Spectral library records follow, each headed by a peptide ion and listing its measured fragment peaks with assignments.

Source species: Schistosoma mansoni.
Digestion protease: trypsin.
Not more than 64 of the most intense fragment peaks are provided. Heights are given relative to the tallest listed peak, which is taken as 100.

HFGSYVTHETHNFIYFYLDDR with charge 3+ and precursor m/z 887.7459
183.149	17	?
185.092	14	?
187.144	12	?
197.129	15	?
199.180	26	?
201.123	20	internal VT
212.120	18	?
215.139	17	?
227.176	14	?
229.094	13	?
229.118	23	internal LD
239.113	28	internal TH
251.150	16	?
253.129	13	?
257.139	92	a2+
271.176	18	?
285.134	98	b2+
290.145	94	y2+
324.146	15	b3-H2O+
342.201	18	?
358.176	33	?
368.155	15	internal THE
390.165	13	?
401.286	26	?
469.210	14	?
483.220	12	?
487.218	48	y7-H2O++
501.228	12	y4-NH3+
503.247	13	?
523.297	19	?
600.301	22	?
681.318	23	y5+
705.814	19	b12++
706.306	19	?
723.341	16	?
774.345	37	b7-H2O+
792.361	27	b7+
828.386	44	y6+
915.507	13	?
945.513	27	?
963.490	15	?
991.451	100	y7+
1039.463	21	?
1053.590	14	?
1058.480	27	b9+
1104.534	60	y8+
1141.500	14	b10-H2O+
1189.545	28	?
1232.658	14	?
1233.642	17	?
1251.596	52	y9+
1273.563	14	?
1281.658	12	?
1287.687	24	?
1365.646	37	y10+
1367.646	26	?
1370.651	12	?
1381.629	12	?
1384.756	65	?
1502.712	31	y11+
1504.708	15	?
1557.700	29	b13+
1603.738	14	y12+
1604.763	34	?
Match confidence: very high, 99%

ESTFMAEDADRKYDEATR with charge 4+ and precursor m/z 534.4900
147.112	11	?
153.066	4	?
155.082	11	internal AT-H2O
158.064	4	?
171.077	21	?
173.092	30	internal AT
175.090	34	internal MA-CO
175.119	33	y1+
181.061	14	?
189.087	16	a2+
199.071	19	b2-H2O+
199.392	7	?
200.139	11	?
201.087	14	internal AE
203.085	14	internal MA
203.118	71	?
217.082	7	b2+
221.129	70	internal TF-CO
249.123	12	internal TF
251.122	37	internal FM-CO
254.114	4	?
259.141	5	y2-NH3+
272.124	4	?
272.140	4	?
276.167	10	y2+
279.117	8	internal FM
282.109	5	?
300.119	9	b3-H2O+
315.187	4	?
316.115	4	internal AED
333.189	10	?
347.204	26	y3+
353.197	4	?
383.172	26	?
390.210	4	?
399.644	5	?
399.680	4	?
401.182	8	?
419.193	11	?
429.178	10	?
447.188	12	b4-H2O+
458.236	4	y4-H2O+
476.247	100	y4+
591.274	28	y5+
656.318	5	?
735.337	6	?
749.359	12	?
754.337	24	y6+
760.410	4	?
836.376	10	?
864.376	19	?
882.432	20	y7+
928.363	9	?
993.430	14	?
1038.534	8	y8+
1064.467	36	?
1195.496	5	?
1224.596	23	y10+
1339.622	40	y11+
1468.663	29	y12+
1539.700	72	y13+
1598.437	12	?
1598.680	19	?
1858.270	5	?
Match confidence: very high, 99%

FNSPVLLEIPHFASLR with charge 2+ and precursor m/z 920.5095
129.102	43	?
130.086	15	?
136.076	44	?
147.113	18	?
157.097	8	?
169.133	21	?
171.113	10	?
173.129	12	?
175.119	42	y1+
183.149	18	?
185.091	13	?
185.165	11	?
197.128	35	?
199.181	8	?
200.140	9	?
201.123	21	?
207.112	29	?
211.144	12	?
212.103	9	?
213.087	10	?
215.139	14	?
216.098	11	?
227.175	10	?
228.134	12	?
229.119	13	?
235.110	21	?
240.134	7	?
243.134	17	?
244.093	10	?
246.156	8	?
259.123	9	?
266.149	9	internal SPV-H2O
272.173	13	?
284.161	15	internal SPV
288.203	10	y2+
310.210	18	?
312.156	13	?
315.177	10	?
317.175	19	?
326.172	13	?
364.149	10	?
451.228	15	?
523.229	15	?
547.248	13	?
651.308	8	?
658.319	20	?
705.343	8	?
706.434	13	?
730.328	13	?
764.398	24	?
827.453	100	y7+
829.449	13	?
940.537	37	y8+
1064.509	12	?
1069.583	59	y9+
1162.589	41	?
1182.667	57	y10+
1255.656	23	?
1277.618	7	?
1295.762	22	y11+
1296.750	29	?
1418.675	15	?
1491.872	10	y13+
1492.890	11	?
Match confidence: very high, 98%

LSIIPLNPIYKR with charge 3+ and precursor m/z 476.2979
99.770	3	?
110.072	52	?
120.081	66	?
129.102	49	?
130.086	17	?
133.086	7	?
136.076	29	imm Y
143.118	11	?
147.112	18	?
155.118	3	?
159.091	9	?
173.128	29	a2+
175.119	19	y1+
183.112	6	b2-H2O+
183.149	83	?
199.180	14	?
200.233	4	?
201.124	30	b2+
203.103	9	?
207.099	4	?
211.144	41	?
227.103	4	?
228.134	4	?
230.149	3	?
233.165	15	?
248.161	31	?
249.124	5	?
261.160	5	?
269.107	8	?
277.118	8	?
288.331	3	?
296.197	19	b3-H2O+
325.186	27	internal PLN
338.183	6	?
346.745	3	?
360.153	7	?
378.167	3	?
394.288	11	?
394.335	8	?
394.364	11	?
399.271	3	?
408.315	5	?
447.091	4	?
449.215	3	?
456.247	4	?
466.277	9	y3+
474.254	43	?
484.898	4	?
570.294	6	?
595.564	4	?
597.348	5	?
598.264	7	?
605.297	9	?
614.293	7	?
659.384	7	y5-NH3+
676.414	100	y5+
711.571	6	?
742.357	7	?
773.431	9	y6-NH3+
790.457	77	y6+
903.543	40	y7+
942.467	10	?
1000.596	76	y8+
1073.017	7	?
Match confidence: very high, 98%